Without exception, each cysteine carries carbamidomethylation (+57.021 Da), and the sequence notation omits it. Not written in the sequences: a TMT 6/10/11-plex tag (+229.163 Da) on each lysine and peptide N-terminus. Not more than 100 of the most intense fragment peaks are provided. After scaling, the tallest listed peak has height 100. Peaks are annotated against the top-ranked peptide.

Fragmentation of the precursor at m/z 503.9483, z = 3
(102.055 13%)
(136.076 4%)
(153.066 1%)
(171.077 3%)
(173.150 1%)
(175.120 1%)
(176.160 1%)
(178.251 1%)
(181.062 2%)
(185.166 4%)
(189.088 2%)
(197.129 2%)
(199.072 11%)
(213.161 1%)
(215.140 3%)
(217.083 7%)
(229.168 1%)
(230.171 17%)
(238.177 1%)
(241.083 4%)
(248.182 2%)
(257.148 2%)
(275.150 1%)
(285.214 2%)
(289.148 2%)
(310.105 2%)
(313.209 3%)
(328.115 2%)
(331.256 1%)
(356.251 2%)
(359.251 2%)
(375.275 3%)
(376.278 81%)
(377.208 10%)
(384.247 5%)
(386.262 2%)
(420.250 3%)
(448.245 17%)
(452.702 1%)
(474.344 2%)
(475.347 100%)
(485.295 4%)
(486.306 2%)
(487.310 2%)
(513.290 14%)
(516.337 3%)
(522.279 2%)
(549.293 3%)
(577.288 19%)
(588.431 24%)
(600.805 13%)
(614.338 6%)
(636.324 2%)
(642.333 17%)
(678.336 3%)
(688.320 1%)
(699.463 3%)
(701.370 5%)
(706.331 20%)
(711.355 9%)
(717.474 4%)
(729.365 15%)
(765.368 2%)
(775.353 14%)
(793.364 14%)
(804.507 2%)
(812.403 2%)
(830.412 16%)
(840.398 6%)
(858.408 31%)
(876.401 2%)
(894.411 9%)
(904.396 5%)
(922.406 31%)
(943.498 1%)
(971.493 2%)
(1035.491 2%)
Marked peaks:
m/z 376.278: y1
m/z 475.347: y2
m/z 238.177: y2^2
m/z 588.431: y3
m/z 717.474: y4
m/z 804.507: y5
m/z 377.208: b1
m/z 448.245: b2
m/z 577.288: b3
m/z 706.331: b4
m/z 793.364: b5
m/z 922.406: b6
m/z 1035.491: b7
m/z 359.251: y1-NH3
m/z 699.463: y4-H2O
m/z 384.247: b2-CH4SO
m/z 513.290: b3-CH4SO
m/z 642.333: b4-CH4SO
m/z 688.320: b4-H2O
m/z 729.365: b5-CH4SO
m/z 775.353: b5-H2O
m/z 858.408: b6-CH4SO
m/z 904.396: b6-H2O
m/z 971.493: b7-CH4SO
m/z 420.250: a2
m/z 549.293: a3
m/z 678.336: a4
m/z 765.368: a5
m/z 894.411: a6
m/z 185.166: int IV-CO
m/z 189.088: int ES-CO
m/z 199.072: int ES-H2O
m/z 213.161: int IV
m/z 217.083: int ES
m/z 102.055: E immonium
m/z 230.171: whole tag
Peptide: M[+15.9949]AEESEIVK - confident
Chemical formula: C59[13C]8H114N12[15N]2O22S
Calculated mass: 1508.8162 Da
Precursor error: +4.6 ppm
Bonds covered: 8 of 8
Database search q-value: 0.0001
Source protein: ATPase (Dhaf_3829, B8FRT5)
Protein positions: 93-101
Measured neutral mass: 1508.823 Da

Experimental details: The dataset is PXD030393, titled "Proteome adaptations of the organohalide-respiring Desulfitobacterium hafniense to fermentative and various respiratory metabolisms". Source species: Desulfitobacterium hafniense DCB-2. Conditions of this sample: strain: DCB-2; material: cells; extract: OFF-Gel peptide fraction; fraction: 01. Digestion of the proteins employed trypsin. Peptides were fragmented with HCD and the spectra were recorded on Orbitrap Fusion Lumos.